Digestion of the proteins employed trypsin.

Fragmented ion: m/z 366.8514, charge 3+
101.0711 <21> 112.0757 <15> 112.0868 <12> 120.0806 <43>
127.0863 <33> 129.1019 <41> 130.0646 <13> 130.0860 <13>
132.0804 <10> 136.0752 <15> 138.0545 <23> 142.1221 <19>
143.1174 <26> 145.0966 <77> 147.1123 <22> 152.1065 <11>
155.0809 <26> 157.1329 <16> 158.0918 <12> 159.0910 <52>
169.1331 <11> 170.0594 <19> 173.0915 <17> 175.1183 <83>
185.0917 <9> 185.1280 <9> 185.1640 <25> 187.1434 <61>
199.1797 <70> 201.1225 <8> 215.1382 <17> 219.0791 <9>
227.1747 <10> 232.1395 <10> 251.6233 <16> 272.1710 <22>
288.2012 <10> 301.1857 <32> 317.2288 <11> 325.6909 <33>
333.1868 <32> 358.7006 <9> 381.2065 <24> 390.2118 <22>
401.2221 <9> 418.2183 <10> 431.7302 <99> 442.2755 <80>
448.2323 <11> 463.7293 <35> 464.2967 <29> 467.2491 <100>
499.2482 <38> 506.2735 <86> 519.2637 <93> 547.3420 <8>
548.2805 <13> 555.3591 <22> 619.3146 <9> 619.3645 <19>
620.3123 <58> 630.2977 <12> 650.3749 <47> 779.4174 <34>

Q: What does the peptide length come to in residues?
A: The peptide has 8 residues.

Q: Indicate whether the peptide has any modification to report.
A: Yes. What should be reported: oxidation on M3 and methylation on K7.

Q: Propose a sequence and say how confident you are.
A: TAM[Oxidation]EWFK[Methyl]R (0.90)

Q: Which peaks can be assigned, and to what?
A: y7-CH4SO²⁺ 467.2491, y6-CH4SO²⁺ 431.7302, y1 175.1183, a2 145.0966, Imm-W 159.0910, y4 650.3749, Imm-F 120.0806, y7²⁺ 499.2482, y6²⁺ 463.7293, y5 779.4174, y4²⁺ 325.6909, y3 464.2967, b2-H2O 155.0809, y5-H2O²⁺ 381.2065, y5²⁺ 390.2118, b2 173.0915, Imm-R-NH3 112.0868, y1-NH3 158.0918, y2 317.2288

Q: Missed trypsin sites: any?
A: None were missed.

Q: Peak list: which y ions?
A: y1, y2, y3, y4, y5, y6 and y7.

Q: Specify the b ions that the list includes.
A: b2.

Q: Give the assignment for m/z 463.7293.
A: m/z 463.7293 is assigned as y6²⁺, that is, the last 6 residues (MEWFKR), charge 2+.